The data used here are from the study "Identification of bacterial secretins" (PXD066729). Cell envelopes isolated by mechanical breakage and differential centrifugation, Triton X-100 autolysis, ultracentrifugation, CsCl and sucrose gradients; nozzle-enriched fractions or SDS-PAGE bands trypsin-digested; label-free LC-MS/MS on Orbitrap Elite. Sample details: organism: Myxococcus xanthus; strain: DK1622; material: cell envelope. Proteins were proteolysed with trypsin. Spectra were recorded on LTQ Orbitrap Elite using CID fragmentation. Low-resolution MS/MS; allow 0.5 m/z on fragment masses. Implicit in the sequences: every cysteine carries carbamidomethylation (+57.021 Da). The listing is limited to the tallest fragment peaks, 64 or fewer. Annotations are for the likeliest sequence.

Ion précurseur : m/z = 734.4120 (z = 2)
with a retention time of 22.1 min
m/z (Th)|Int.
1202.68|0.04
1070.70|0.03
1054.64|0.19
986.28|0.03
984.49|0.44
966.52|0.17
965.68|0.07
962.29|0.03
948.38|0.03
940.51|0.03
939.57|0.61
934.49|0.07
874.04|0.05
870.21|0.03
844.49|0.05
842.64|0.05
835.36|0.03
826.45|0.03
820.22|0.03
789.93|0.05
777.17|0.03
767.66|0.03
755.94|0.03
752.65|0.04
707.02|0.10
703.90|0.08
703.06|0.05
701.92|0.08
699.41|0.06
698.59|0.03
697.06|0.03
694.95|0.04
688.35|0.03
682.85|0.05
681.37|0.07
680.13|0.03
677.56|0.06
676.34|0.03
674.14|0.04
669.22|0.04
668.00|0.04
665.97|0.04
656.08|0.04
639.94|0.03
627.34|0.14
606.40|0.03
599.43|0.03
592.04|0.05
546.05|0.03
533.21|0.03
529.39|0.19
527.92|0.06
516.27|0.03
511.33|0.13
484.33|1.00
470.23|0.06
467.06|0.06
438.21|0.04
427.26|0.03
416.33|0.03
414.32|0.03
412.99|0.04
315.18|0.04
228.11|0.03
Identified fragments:
b4 414.32
y4 484.33
b5-H2O 511.33
b5 529.39
y5 599.43
y11²⁺ 627.34
y7 842.64
y8 939.57
y8 13C 940.51
b9-H2O 966.52
b9 984.49
y9 1054.64
Candidate: ITAKDPDKDPVLR
Reliability: firm, 99%
Formula: C64H110N18O21
Precursor error: +0.1 ppm
Backbone bonds with an ion: 6 of 12
Source protein: Small ribosomal subunit protein uS4B (rpsD2, Q1CXF1)
Residues: 22-34
Precursor neutral mass: 1466.809 Da